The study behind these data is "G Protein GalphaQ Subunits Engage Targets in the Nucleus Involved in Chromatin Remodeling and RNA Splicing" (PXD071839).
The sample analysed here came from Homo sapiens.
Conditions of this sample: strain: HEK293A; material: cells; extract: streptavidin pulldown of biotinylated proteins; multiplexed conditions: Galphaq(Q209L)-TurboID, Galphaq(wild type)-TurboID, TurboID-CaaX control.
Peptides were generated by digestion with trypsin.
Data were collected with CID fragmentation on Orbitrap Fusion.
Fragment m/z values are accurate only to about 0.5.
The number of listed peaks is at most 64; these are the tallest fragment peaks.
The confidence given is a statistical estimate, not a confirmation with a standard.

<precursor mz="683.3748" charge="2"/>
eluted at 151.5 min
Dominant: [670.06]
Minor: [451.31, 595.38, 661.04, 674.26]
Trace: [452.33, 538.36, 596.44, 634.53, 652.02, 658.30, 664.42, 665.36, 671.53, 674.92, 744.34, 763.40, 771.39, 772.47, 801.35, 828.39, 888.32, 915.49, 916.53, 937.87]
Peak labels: y1 = 451.31; y2 = 538.36; y3 = 595.38; b4 = 771.39; b5 = 828.39; b6 = 915.49; y3+i = 596.44; b4+i = 772.47; b6+i = 916.53
Candidates:
#1 (+304.21)-M(+15.99)MSTGSK(+304.21) (more likely than not)
#2 (+304.21)-MM(+15.99)STGSK(+304.21) (less likely)
From protein: Carboxypeptidase D (CPD, O75976)
Protein's organism: Homo sapiens